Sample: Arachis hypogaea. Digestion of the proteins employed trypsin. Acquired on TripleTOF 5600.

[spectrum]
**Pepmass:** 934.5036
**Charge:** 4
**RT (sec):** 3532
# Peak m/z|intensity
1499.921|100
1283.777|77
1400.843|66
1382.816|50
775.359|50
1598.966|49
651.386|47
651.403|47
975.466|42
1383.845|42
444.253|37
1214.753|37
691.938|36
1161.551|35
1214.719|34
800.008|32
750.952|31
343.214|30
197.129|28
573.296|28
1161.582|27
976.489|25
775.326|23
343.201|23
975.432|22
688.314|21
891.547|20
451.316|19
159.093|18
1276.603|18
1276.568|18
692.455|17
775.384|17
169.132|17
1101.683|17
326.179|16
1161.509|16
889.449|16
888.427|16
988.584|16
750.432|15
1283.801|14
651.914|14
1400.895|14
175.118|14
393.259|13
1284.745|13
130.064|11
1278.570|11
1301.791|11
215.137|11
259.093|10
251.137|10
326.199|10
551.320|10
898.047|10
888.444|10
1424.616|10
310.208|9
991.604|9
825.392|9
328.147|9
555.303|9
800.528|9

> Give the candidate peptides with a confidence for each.
1) (itraq8)-YRPAVPILSVVVPVLTTDSFDWSISDETPAR (almost certain)

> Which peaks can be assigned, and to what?
1499.921 (b11); 1283.777 (b9-H2O); 1400.843 (b10); 775.359 (y7); 1598.966 (b12); 651.403 (b9²⁺); 975.466 (y9); 1383.845 (b10-NH3); 444.253 (y4); 1214.753 (b8); 691.938 (b10-H2O²⁺); 1161.551 (y10); 800.008 (b12²⁺); 343.214 (y3); 197.129 (int. VP); 573.296 (y5); 688.314 (y6); 891.547 (b5); 159.093 (W immonium); 1276.568 (y11); 169.132 (int. VP-CO); 1101.683 (b7); 326.179 (y3-NH3); 988.584 (b6); 175.118 (y1); 1284.745 (b9-NH3); 1301.791 (b9); 215.137 (int. LT); 898.047 (b14²⁺); 888.444 (y8); 328.147 (int. ETP)

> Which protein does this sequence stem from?
Pyruvate kinase (Ahy_A05g023588, A0A445D3V5), residues 414 to 444; the same sequence is also encoded elsewhere (other genes: 1).